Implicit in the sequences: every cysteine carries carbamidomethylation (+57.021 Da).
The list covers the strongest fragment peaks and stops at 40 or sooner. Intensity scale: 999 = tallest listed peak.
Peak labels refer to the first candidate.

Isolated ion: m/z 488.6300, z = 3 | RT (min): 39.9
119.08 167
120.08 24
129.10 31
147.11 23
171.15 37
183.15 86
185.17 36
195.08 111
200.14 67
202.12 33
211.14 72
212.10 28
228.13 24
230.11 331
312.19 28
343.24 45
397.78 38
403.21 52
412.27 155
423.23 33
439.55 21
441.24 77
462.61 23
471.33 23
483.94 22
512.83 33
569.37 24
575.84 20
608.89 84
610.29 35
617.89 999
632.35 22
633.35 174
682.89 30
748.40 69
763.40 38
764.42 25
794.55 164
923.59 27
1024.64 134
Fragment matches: 147.11 y1+ +K, 343.24 y3+ +PV, 471.33 y4+ +K, 794.55 y7+ +PII, 397.78 y7++, 923.59 y8+ +E, 1024.64 y9+ +T, 512.83 y9++, 569.37 y10++ +L, 617.89 y11++ +P, 412.27 y11+++, 230.11 b2+ +TQ, 129.10 y1-H2O+, 608.89 y11-H2O++, 212.10 b2-H2O+, 423.23 b4-NH3+, 202.12 a2+, 183.15 internal-PL-CO, 211.14 internal-PL, 312.19 internal-PLT, 441.24 internal-PLTE
Proposed peptides:
1) TQPLTEPIIKPVK	highly likely
PTMs: none
Calculated mass: 1462.8759 Da
Precursor error: -5.3 ppm
Explained intensity: 71%
Backbone bonds with an ion: 8 of 12
Protein match: 116 kDa U5 small nuclear ribonucleoprotein component (EFTUD2, Q15029)
Precursor neutral mass: 1462.868 Da

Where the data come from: Taxon: Homo sapiens. Fragmentation was carried out by HCD.